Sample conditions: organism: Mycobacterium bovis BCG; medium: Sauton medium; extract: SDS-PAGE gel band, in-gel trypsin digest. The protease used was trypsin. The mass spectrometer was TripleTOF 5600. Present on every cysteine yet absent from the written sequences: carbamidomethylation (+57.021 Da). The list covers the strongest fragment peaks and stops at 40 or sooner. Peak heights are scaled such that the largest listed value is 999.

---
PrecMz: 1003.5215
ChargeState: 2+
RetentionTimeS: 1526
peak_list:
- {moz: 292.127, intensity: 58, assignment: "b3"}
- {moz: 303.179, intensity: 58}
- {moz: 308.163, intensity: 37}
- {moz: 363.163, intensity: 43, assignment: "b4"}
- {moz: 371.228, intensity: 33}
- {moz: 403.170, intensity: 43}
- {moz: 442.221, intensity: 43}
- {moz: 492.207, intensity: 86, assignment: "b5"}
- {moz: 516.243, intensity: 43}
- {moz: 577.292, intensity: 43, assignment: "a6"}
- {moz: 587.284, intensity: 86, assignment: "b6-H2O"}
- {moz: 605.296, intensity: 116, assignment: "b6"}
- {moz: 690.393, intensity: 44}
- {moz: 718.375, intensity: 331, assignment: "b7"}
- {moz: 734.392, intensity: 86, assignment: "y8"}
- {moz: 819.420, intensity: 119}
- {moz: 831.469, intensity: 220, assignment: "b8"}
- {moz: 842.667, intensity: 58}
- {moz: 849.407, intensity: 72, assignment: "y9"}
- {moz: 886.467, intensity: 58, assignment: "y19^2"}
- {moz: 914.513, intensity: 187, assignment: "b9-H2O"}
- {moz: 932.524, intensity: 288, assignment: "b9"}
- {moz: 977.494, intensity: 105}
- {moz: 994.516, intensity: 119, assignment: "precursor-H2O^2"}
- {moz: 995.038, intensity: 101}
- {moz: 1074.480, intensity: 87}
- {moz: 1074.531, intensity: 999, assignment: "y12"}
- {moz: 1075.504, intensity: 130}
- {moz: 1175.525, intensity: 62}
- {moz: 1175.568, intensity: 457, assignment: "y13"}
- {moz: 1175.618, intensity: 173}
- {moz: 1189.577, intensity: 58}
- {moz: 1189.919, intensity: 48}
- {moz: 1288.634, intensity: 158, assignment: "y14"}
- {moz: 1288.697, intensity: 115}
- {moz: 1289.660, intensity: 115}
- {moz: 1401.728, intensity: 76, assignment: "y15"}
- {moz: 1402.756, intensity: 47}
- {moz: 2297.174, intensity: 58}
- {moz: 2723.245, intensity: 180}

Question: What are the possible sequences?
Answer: AYGAELILTPGADGMSGAIAK
Posterior probability: 0.99